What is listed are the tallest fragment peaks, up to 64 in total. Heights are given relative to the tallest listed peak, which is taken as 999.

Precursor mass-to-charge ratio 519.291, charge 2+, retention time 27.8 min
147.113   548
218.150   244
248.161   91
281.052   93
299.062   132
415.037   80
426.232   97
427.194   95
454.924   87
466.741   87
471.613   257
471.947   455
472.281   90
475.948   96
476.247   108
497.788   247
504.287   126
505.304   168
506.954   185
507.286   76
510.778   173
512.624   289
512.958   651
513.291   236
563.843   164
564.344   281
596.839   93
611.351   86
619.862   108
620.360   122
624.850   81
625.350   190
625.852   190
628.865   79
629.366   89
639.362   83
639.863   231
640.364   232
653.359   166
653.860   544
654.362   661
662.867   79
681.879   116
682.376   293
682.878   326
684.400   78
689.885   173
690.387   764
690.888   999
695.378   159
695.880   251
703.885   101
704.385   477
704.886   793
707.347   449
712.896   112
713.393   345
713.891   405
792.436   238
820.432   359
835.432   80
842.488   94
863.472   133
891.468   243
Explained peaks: no ion series assigned
Suggested sequence: none found

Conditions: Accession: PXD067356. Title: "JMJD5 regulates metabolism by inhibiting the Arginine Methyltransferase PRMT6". The study covers Homo sapiens and Mus musculus. Digestion was done with trypsin. Instrument = Orbitrap Fusion Lumos; fragmentation = HCD.